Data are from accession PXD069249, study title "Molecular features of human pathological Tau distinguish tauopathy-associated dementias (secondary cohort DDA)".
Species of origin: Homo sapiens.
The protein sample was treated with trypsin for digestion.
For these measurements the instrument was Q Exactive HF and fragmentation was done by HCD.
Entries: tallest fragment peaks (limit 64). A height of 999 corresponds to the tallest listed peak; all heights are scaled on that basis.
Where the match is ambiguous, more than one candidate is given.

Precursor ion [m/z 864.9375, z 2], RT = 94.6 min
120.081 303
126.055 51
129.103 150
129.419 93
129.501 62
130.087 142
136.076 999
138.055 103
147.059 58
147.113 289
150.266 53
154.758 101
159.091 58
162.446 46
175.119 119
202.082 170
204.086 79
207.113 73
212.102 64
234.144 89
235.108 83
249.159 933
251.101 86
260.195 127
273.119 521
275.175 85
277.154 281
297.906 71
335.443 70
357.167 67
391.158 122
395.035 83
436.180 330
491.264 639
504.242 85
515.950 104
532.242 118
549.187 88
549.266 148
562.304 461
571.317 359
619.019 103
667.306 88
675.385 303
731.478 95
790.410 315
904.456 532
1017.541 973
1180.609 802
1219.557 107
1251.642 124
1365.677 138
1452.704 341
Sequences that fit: {"LYSNAYLNDLAGC[Propionamide]IK": "high"}
PTMs: propionamide on C13
Monoisotopic mass: 1727.8553 Da
Intensity explained: 76%
Bonds covered: 12 of 14
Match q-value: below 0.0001
Organism: Homo sapiens
Precursor neutral mass: 1727.860 Da
Stretches of unproven order: L1-Y2, G12-C13
Ions assigned:
120.081 303 ?
126.055 51 ?
129.103 150 y(1)-H2O
129.419 93 ?
129.501 62 ?
130.087 142 y(1)-NH3
136.076 999 imm Y
138.055 103 ?
147.059 58 ?
147.113 289 y(1)
150.266 53 ?
154.758 101 ?
159.091 58 ?
162.446 46 ?
175.119 119 ?
202.082 170 SN internal
204.086 79 ?
207.113 73 AY-CO internal
212.102 64 ?
234.144 89 ?
235.108 83 AY internal
249.159 933 a(2)
251.101 86 YS internal
260.195 127 y(2)
273.119 521 SNA internal
275.175 85 ?
277.154 281 b(2)
297.906 71 ?
335.443 70 ?
357.167 67 ?
391.158 122 ?
395.035 83 ?
436.180 330 YSNA internal
491.264 639 y(4)
504.242 85 ?
515.950 104 ?
532.242 118 b(5)-NH3
549.187 88 ?
549.266 148 b(5)
562.304 461 y(5)
571.317 359 ?
619.019 103 ?
667.306 88 ?
675.385 303 y(6)
731.478 95 ?
790.410 315 y(7)
904.456 532 y(8)
1017.541 973 y(9)
1180.609 802 y(10)
1219.557 107 ?
1251.642 124 y(11)
1365.677 138 y(12)
1452.704 341 y(13)